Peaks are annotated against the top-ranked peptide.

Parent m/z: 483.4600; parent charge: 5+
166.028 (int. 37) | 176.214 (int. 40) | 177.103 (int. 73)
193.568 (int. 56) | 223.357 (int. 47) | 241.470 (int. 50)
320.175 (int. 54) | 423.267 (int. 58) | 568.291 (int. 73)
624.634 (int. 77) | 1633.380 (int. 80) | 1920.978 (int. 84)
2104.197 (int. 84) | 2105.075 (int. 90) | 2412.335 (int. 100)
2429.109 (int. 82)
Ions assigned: nothing assigned
Potential peptides: unassigned

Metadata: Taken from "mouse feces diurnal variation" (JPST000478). Derived from Mus musculus. Sample conditions: material: feces. The digest was prepared with trypsin. Tandem mass spectra were obtained on Q Exactive.